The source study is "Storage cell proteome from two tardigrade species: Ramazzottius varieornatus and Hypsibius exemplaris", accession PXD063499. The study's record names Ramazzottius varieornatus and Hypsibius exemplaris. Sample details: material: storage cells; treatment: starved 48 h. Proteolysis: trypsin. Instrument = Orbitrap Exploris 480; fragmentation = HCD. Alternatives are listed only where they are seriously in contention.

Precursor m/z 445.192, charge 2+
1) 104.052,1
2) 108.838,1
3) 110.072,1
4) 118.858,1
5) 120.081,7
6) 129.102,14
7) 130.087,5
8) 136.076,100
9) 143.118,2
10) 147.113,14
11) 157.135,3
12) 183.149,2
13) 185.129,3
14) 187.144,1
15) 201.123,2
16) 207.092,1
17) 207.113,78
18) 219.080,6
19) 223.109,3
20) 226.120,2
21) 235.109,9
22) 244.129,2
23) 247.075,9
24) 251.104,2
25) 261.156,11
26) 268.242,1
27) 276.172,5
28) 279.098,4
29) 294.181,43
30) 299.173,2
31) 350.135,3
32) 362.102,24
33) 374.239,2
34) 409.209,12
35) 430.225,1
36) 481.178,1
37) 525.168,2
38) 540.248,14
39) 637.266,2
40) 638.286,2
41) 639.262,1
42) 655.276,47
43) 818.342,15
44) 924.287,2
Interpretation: AYDMDFK, 99%
Modified residues: none
Theoretical neutral mass: 888.3688 Da
Source protein: Enolase (RvY_19000-1, A0A1D1WAD3)
Neutral mass: 888.369 Da
Residues whose order the peaks leave open: none
Marked peaks:
  104.052 immonium M
  120.081 immonium F
  129.102 y1-18
  130.087 y1-17
  136.076 immonium Y
  147.113 y1
  207.113 a2
  219.080 int(DM-28)
  235.109 b2
  247.075 int(DM)
  251.104 int(YD-28)
  276.172 y2-18
  279.098 int(YD)
  294.181 y2
  350.135 b3
  362.102 int(DMD)
  409.209 y3
  481.178 b4
  525.168 int(YDMD)
  540.248 y4
  637.266 y5-18
  655.276 y5
  818.342 y6